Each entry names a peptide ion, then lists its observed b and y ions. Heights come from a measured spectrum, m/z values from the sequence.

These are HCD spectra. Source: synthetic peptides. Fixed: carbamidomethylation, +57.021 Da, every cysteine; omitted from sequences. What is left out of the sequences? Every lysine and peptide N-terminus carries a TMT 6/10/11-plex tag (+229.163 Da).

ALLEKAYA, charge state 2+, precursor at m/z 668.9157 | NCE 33
301.207 64 b1
414.291 53 b2
507.342 62 b5²⁺
527.375 33 b3
542.860 100 b6²⁺
624.392 91 b7²⁺
656.418 39 b4
681.413 37 y4
810.456 28 y5
923.540 27 y6
1036.624 29 y7

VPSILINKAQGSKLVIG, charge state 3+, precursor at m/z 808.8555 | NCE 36
329.239 100 b1
513.323 2 b3
626.407 6 b4
662.442 7 b8²⁺
697.960 7 b9²⁺
729.974 3 y10²⁺
739.492 7 b5
758.534 4 y5
761.990 6 b10²⁺
786.995 9 y11²⁺
790.500 2 b11²⁺
834.016 2 b12²⁺
843.538 7 y12²⁺
845.566 3 y6
852.576 4 b6
900.080 7 y13²⁺
902.587 9 y7
956.622 2 y14²⁺
966.619 1 b7
1000.138 3 y15²⁺
1030.646 7 y8
1048.664 65 y16²⁺
1101.683 6 y9
1118.722 1 b15²⁺
1572.984 3 y11
1686.068 1 y12

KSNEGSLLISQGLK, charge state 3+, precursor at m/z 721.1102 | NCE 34
294.218 1 b1²⁺
337.734 2 b2²⁺
376.276 26 y1
381.240 1 y5²⁺
394.755 3 b3²⁺
459.276 10 b4²⁺
487.787 7 b5²⁺
489.360 8 y2
531.303 53 b6²⁺
546.381 39 y3
587.428 1 b1
587.845 95 b7²⁺
644.387 100 b8²⁺
674.440 14 y4
700.929 31 b9²⁺
744.435 13 y12²⁺
761.472 46 y5
808.475 3 b11²⁺
836.985 3 b12²⁺
874.556 15 y6
893.527 2 b13²⁺
987.640 5 y7
1061.599 3 b6
1174.683 3 b7
1287.767 3 b8

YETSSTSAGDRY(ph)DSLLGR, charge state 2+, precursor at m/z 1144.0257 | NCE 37
175.119 29 y1
232.140 20 y2
345.224 10 y3
393.234 33 b1
458.309 7 y4
522.276 43 b2
545.341 100 y5
623.324 15 b3
710.356 15 b4
797.388 7 b5
871.859 8 b13²⁺
883.391 8 y16²⁺
898.436 9 b6
903.397 9 y7
971.917 6 b15²⁺
985.468 7 b7
1056.505 19 b8
1056.970 12 b17²⁺
1059.498 23 y8
1113.526 11 b9
1228.553 27 b10
1742.711 5 b13

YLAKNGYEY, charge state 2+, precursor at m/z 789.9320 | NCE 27
393.234 21 b1
467.810 13 b4²⁺
506.318 15 b2
524.831 14 b5²⁺
553.342 15 b6²⁺
577.355 9 b3
634.874 41 b7²⁺
699.395 100 b8²⁺
934.613 4 b4
1002.509 13 y6
1073.547 19 y7
1105.677 2 b6
1186.631 23 y8
1268.740 3 b7

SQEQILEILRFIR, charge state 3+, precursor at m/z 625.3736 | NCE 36
175.119 87 y1
317.202 11 b1
352.732 8 y5²⁺
409.274 57 y6²⁺
435.271 17 y3
445.261 30 b2
473.795 8 y7²⁺
530.337 12 y8²⁺
574.303 39 b3
586.879 7 y9²⁺
650.909 21 y10²⁺
702.362 100 b4
715.430 9 y11²⁺
720.425 33 b10²⁺
779.459 7 y12²⁺
793.959 36 b11²⁺
815.446 49 b5
850.501 30 b12²⁺
928.530 9 b6
1057.573 20 b7